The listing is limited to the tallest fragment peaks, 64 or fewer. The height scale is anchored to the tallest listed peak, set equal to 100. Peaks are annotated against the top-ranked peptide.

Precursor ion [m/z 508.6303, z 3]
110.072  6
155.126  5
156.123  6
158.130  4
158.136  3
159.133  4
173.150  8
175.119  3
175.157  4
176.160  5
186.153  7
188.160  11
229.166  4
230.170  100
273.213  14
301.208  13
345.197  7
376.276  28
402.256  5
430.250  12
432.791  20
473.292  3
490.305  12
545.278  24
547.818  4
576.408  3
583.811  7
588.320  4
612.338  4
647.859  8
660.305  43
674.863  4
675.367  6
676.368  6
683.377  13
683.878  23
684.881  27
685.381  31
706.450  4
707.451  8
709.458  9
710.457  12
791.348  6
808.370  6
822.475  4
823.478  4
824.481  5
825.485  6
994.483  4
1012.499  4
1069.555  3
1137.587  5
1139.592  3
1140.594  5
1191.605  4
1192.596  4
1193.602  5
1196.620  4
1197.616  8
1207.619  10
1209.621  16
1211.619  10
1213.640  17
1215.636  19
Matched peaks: 376.276 y1 +K[+229.1629]; 432.791 y3^2 +MK[+229.1629]; 490.305 y4^2 +D; 547.818 y5^2 +D; 612.338 y6^2 +E; 301.208 b1 +[+229.1629]-A; 430.250 b2 +E; 545.278 b3 +D; 660.305 b4 +D; 791.348 b5 +M; 273.213 a1; 402.256 a2; 230.170 intact tag
Potential peptides:
1. [+229.1629]-AEDDMK[+229.1629]K[+229.1629]	0.99
Molecular formula: C57[13C]12H117N12[15N]3O20S
Monoisotopic mass: 1522.8634 Da
Matched intensity: 42%
Cleavages seen: 6 of 6
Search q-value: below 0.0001
Source protein: Troponin T, fast skeletal muscle (Tnnt3, Q9QZ47)
Protein positions: 151-157
Precursor neutral mass: 1522.869 Da

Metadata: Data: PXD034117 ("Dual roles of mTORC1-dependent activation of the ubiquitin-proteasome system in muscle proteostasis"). Taxon: Mus musculus. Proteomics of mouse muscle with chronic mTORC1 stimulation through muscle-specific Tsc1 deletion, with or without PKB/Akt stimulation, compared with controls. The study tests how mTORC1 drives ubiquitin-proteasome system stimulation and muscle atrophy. Recorded for this sample: material: skeletal muscle. Enzyme used for proteolysis: trypsin. Acquisition instrument: Q Exactive HF.